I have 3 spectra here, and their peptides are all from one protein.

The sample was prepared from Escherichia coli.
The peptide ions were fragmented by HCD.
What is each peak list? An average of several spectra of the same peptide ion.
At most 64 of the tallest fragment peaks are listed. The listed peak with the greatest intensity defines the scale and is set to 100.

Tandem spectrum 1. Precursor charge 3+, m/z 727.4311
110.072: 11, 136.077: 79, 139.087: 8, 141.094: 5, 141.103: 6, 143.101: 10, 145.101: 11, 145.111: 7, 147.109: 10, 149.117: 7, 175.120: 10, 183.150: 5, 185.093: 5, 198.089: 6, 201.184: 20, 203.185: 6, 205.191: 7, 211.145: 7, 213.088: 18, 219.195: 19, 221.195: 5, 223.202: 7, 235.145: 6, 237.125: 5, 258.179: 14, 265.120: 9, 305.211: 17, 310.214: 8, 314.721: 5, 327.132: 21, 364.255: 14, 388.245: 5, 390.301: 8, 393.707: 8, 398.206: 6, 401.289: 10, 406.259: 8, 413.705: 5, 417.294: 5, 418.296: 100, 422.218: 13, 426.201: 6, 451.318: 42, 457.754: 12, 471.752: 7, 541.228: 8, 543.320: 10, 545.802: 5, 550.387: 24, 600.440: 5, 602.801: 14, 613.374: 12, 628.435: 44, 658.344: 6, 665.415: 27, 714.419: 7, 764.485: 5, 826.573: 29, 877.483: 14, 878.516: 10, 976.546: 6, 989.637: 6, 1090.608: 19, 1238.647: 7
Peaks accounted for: 451.318 -> y_1 +K(itraq8), 550.387 -> y_2 +V, 665.415 -> y_3 +D, 764.485 -> y_4 +V, 878.516 -> y_5 +N, 1090.608 -> y_7 +PD, 545.802 -> y_7(2+), 418.296 -> b_1 +(itraq8)-L, 628.435 -> b_3 +PI, 826.573 -> b_5 +VV, 989.637 -> b_6 +Y, 390.301 -> a_1, 600.440 -> a_3, 183.150 -> int. PI-CO, 185.093 -> int. PD-CO, 211.145 -> int. PI, 213.088 -> int. PD, 237.125 -> int. YT-CO, 265.120 -> int. YT, 310.214 -> int. PIV, 327.132 -> int. PDN, 426.201 -> int. PDNV, 541.228 -> int. PDNVD, 136.077 -> imm(Y), 305.211 -> intact tag
Best match: (itraq8)-LPIVVYTPDNVDVK(itraq8) (0.99)

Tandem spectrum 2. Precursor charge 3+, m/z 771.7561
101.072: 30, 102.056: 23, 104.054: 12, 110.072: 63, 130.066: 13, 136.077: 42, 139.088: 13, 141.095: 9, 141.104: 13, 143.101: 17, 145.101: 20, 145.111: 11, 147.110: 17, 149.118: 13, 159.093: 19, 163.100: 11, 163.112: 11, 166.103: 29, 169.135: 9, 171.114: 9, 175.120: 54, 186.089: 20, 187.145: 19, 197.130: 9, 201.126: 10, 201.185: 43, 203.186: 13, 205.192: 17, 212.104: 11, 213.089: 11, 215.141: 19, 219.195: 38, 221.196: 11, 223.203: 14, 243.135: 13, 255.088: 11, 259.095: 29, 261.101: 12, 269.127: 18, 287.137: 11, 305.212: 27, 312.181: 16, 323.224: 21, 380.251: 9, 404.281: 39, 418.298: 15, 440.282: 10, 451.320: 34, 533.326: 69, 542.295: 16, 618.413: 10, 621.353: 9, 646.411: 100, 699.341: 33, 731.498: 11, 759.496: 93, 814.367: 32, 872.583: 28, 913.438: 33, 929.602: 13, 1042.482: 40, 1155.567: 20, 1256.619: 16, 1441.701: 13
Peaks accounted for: 175.120 -> y_1 +R, 312.181 -> y_2 +H, 699.341 -> y_5 +C(cam)NL, 814.367 -> y_6 +D, 913.438 -> y_7 +V, 1042.482 -> y_8 +E, 1155.567 -> y_9 +L, 1256.619 -> y_10 +T, 1441.701 -> y_12 +GQ, 404.281 -> b_1 +(itraq8)-V, 533.326 -> b_2 +E, 646.411 -> b_3 +L, 759.496 -> b_4 +L, 872.583 -> b_5 +I, 929.602 -> b_6 +G, 618.413 -> a_3, 731.498 -> a_4, 171.114 -> int. IG, 186.089 -> int. GQ, 187.145 -> int. TL-CO, 197.130 -> int. TL-H2O, 215.141 -> int. TL, 243.135 -> int. EL, 269.127 -> int. GQT-H2O, 287.137 -> int. GQT, 101.072 -> imm(Q), 102.056 -> imm(E), 110.072 -> imm(H), 305.212 -> intact tag
Best match: (itraq8)-VELLIGQTLEVDC(cam)NLHR (0.99)

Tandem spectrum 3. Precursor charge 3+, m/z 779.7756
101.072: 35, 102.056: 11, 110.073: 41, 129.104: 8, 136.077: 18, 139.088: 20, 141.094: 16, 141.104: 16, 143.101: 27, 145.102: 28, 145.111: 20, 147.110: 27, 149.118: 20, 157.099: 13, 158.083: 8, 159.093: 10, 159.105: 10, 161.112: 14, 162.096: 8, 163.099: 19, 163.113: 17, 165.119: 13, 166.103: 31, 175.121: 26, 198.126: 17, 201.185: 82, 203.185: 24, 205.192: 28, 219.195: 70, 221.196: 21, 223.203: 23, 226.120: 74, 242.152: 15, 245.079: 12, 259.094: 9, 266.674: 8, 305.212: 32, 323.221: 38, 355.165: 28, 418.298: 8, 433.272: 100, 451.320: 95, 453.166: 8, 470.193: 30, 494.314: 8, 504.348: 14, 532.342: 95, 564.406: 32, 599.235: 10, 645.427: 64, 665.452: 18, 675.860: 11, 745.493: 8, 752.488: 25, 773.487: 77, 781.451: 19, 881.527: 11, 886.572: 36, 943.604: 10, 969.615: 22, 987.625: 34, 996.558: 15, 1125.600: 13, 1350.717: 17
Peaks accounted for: 451.320 -> y_1 +K(itraq8), 564.406 -> y_2 +L, 665.452 -> y_3 +T, 752.488 -> y_4 +S, 881.527 -> y_5 +E, 996.558 -> y_6 +D, 1125.600 -> y_7 +E, 1350.717 -> y_9 +PQ, 675.860 -> y_9(2+), 433.272 -> b_1 +(itraq8)-Q, 532.342 -> b_2 +V, 645.427 -> b_3 +I, 773.487 -> b_4 +Q, 886.572 -> b_5 +L, 987.625 -> b_6 +T, 969.615 -> b_6-H2O, 504.348 -> a_2, 745.493 -> a_4, 355.165 -> int. PQE, 470.193 -> int. PQED, 599.235 -> int. PQEDE, 101.072 -> imm(Q), 102.056 -> imm(E), 305.212 -> intact tag
Best match: (itraq8)-QVIQLTPQEDESTLK(itraq8) (0.99)

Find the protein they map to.
Ecotin (eco, P23827).

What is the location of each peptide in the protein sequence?
QVIQLTPQEDESTLK (43-57), VELLIGQTLEVDCNLHR (58-74), LPIVVYTPDNVDVK (133-146).

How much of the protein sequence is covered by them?
Residues covered: 46; residues in the protein: 162; coverage: 28%.